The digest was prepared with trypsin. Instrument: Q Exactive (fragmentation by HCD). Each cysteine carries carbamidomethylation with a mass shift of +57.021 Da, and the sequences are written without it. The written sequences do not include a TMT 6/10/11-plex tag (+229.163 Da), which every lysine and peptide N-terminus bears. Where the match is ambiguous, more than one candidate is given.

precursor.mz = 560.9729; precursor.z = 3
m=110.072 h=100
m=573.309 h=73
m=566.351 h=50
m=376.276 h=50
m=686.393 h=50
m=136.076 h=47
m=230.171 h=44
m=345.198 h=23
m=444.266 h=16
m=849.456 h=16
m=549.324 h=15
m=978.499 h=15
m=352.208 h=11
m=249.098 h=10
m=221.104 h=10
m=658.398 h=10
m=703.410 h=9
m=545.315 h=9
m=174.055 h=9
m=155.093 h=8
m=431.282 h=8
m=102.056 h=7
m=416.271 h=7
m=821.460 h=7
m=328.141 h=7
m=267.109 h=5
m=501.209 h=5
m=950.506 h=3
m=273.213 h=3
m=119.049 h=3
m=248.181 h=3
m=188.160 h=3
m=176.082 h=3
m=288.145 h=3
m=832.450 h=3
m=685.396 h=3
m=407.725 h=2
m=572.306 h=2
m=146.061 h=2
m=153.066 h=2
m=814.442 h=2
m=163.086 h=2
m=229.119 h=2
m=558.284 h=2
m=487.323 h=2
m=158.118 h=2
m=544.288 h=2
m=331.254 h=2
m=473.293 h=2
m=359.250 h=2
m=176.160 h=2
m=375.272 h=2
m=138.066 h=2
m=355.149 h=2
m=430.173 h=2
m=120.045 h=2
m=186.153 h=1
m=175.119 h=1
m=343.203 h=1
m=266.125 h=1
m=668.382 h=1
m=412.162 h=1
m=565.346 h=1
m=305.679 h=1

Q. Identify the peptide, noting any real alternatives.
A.
  DVELYEHW[Trp->Kynurenin]K 90%

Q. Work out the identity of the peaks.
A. {"E immonium": 102.06, "H immonium": 110.07, "Y immonium": 136.08, "internal VE": 229.12, "whole tag": 230.17, "internal EH-H2O": 249.10, "internal EH": 267.11, "internal HW[Trp->Kynurenin]": 328.14, "b1+": 345.20, "y3++": 352.21, "y1-NH3+": 359.25, "y1+": 376.28, "y4-H2O++": 407.73, "internal YEH-H2O": 412.16, "a2+": 416.27, "internal YEH": 430.17, "b2+": 444.27, "a3+": 545.32, "y2-NH3+": 549.32, "b7++": 558.28, "y2+": 566.35, "b3+": 573.31, "a4+": 658.40, "b4-H2O+": 668.38, "y3-H2O+": 685.40, "b4+": 686.39, "y3+": 703.41, "y4-H2O+": 814.44, "a5+": 821.46, "y4+": 832.45, "b5+": 849.46, "a6+": 950.51, "b6+": 978.50}

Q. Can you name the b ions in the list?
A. b1, b2, b3, b4, b5, b6 and b7.

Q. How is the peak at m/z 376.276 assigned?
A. The peak at m/z 376.276 is assigned to y1+, which represents the last residue (K), charge 1+.